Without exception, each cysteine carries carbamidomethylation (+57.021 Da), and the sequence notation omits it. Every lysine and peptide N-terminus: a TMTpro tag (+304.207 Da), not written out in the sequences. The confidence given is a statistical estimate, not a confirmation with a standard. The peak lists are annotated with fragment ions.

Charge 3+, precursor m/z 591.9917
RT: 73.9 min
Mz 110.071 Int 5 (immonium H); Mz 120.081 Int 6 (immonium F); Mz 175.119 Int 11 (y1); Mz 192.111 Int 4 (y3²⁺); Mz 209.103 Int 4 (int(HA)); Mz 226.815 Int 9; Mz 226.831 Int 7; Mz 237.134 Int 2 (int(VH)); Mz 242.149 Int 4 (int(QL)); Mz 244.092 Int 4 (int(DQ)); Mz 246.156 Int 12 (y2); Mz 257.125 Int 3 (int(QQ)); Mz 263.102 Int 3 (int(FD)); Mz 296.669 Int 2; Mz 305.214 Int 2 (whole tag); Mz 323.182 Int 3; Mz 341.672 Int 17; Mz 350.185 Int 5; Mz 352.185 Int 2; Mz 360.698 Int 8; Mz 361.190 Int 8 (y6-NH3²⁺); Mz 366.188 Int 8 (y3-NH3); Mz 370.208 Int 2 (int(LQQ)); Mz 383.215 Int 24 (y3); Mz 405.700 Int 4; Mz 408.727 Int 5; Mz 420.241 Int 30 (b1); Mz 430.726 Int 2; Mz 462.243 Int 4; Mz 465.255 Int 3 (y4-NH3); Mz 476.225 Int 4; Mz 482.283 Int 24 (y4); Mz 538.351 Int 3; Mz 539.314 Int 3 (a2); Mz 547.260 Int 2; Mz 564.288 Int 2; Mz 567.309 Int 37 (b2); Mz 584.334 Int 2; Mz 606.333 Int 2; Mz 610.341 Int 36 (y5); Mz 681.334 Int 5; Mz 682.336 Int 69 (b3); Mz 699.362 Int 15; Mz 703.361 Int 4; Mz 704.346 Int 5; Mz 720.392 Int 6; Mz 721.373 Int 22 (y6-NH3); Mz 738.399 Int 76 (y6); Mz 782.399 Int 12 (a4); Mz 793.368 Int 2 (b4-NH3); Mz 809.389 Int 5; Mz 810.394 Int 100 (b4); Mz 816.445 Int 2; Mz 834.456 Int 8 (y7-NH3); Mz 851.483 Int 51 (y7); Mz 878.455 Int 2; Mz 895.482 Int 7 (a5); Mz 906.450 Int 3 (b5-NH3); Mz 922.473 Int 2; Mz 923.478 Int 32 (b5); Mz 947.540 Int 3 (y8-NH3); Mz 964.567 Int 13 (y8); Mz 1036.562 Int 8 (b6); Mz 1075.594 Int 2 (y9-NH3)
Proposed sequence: DFDQLLQQVHAR (prob. 0.99)
Modified residues: only the fixed ones
Chemical formula: C72[13C]7H125N21[15N]2O23
Precursor mass error: +2.2 ppm
Intensity explained: 84%
Bonds covered: 11 of 11
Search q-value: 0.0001
Protein match: Alpha-amylase (malA, Q6MKU9)
Taxon: Bdellovibrio bacteriovorus
Neutral mass: 1772.953 Da
Order not shown by the fragments: none

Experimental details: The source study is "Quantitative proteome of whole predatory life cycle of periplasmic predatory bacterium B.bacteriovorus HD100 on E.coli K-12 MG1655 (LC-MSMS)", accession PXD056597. Sample source (organism): Bdellovibrio bacteriovorus HD100. Sample conditions: strain: HD100 and K-12 MG1655; material: cell pellet; genotype: wild type; medium: Ca/HEPES buffer. Digestion enzyme: trypsin. Spectrometer: Orbitrap Fusion Lumos.